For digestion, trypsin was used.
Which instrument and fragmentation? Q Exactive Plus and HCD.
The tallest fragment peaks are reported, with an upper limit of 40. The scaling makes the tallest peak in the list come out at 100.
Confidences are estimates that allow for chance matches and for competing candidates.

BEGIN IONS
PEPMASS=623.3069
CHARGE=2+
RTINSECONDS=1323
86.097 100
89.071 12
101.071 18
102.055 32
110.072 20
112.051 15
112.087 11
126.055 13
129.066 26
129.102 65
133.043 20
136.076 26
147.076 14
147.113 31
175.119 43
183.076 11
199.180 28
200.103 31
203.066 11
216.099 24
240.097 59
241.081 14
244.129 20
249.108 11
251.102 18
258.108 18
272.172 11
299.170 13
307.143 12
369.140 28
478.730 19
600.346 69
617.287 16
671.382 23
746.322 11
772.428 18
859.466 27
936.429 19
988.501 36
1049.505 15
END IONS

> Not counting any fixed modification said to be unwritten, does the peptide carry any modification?
No.

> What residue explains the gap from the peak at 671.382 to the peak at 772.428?
Measured gap 101.046 versus residue mass 101.048: a match to threonine (T).

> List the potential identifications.
EQESTAPQSIR
ID confidence: 99%

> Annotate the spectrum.
m/z 86.097: imm. L/I
m/z 101.071: imm. Q
m/z 102.055: a1
m/z 112.087: imm. R-NH3
m/z 175.119: y1
m/z 216.099: int. QS
m/z 240.097: b2-H2O
m/z 241.081: b2-NH3
m/z 258.108: b2
m/z 369.140: b3-H2O
m/z 600.346: y5
m/z 671.382: y6
m/z 772.428: y7
m/z 859.466: y8
m/z 988.501: y9

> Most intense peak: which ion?
Peak m/z 86.097 -> imm. L/I: the immonium ion of leucine or isoleucine.

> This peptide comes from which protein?
Ciliary dynein heavy chain 11 (GL50803_0042285, A8BT70, Giardia intestinalis), residues 993 to 1003.

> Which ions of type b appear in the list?
b2.

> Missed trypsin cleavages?
There are none.